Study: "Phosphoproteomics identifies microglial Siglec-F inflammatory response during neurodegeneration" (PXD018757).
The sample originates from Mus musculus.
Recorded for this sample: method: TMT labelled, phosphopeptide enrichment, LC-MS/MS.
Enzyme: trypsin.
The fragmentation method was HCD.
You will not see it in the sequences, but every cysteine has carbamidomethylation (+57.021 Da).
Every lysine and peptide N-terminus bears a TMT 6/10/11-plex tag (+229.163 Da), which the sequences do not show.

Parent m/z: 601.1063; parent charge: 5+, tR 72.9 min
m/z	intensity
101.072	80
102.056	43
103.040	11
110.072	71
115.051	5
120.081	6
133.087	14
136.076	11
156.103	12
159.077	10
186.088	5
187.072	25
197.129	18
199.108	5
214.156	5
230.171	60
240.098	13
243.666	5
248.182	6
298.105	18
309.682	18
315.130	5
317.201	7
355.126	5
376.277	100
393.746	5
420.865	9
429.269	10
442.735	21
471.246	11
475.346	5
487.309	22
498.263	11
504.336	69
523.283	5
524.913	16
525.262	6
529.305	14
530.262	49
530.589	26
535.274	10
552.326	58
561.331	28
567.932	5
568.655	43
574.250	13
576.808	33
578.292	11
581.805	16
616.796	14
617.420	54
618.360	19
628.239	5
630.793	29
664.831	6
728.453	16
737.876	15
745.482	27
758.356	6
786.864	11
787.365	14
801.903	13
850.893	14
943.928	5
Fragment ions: 376.277 is y1, 504.336 is y2, 617.420 is y3, 745.482 is y4, 628.239 is b3, 574.250 is b7(2+), 630.793 is b8(2+), 420.865 is b8(3+), 758.356 is b11(2+), 786.864 is b12(2+), 524.913 is b12(3+), 850.893 is b13(2+), 943.928 is b15(2+), 487.309 is y2-17, 728.453 is y4-17, 530.262 is b3-98, 525.262 is b7-98(2+), 581.805 is b8-98(2+), 737.876 is b12-98(2+), 801.903 is b13-98(2+), 115.051 is internal GG, 159.077 is internal TG, 186.088 is internal GQ, 187.072 is internal EG, 199.108 is internal PT, 315.130 is internal GQE, 101.072 is imm. Q, 102.056 is imm. E, 110.072 is imm. H, 230.171 is cleaved tag, 787.365 is b12(2+) iso1
ID: GCT[Phospho]PHRELPTGGQEGEQLQLQK
How sure: 99%
Molecular formula: C118[13C]8H208N35[15N]2O43PS | Theoretical neutral mass: 3000.4894 Da | Mass error: +1.9 ppm | Share of listed intensity explained: 63% | Bonds covered: 11 of 21 | Protein: Synaptosomal-associated protein 47 (Snap47, Q8R570) | Position in protein: 329-350 | Species: Mus musculus | Observed mass: 3000.495 Da | Stretches of unproven order: G1-T3, P4-E7, P9-G11, E14-G15, E16-L18